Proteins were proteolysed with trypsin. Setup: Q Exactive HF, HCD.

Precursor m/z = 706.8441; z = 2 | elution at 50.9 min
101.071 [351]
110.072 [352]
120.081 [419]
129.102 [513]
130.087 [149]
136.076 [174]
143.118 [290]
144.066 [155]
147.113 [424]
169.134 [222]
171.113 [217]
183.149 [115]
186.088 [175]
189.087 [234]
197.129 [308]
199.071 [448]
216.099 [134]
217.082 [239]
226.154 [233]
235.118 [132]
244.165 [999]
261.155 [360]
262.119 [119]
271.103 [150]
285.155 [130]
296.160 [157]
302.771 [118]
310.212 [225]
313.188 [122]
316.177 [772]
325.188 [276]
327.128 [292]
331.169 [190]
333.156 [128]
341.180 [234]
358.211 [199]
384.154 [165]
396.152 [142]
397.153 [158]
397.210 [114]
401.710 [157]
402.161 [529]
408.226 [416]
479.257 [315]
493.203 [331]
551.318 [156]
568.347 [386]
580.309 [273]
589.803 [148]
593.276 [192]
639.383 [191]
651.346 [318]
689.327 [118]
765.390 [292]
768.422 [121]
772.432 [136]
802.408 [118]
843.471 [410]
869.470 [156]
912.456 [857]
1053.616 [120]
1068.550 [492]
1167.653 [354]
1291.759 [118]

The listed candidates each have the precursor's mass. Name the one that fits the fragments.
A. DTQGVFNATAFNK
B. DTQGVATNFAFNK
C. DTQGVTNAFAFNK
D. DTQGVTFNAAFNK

Select A (DTQGVFNATAFNK). Count of matched b and y ions: 11 for A, 8 for B, 8 for C and 8 for D.

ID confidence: secure
Ion assignments: {"101.071": "imm(Q)", "120.081": "imm(F)", "129.102": "y1-H2O", "130.087": "y1-NH3", "147.113": "y1", "189.087": "a2", "199.071": "b2-H2O", "217.082": "b2", "261.155": "y2", "285.155": "int. QGV", "327.128": "b3-H2O", "333.156": "int. FNA", "384.154": "b4-H2O", "402.161": "b4", "408.226": "y3", "479.257": "y4", "580.309": "y5", "589.803": "y11-H2O^2+", "651.346": "y6", "765.390": "y7", "912.456": "y8", "1068.550": "y10"}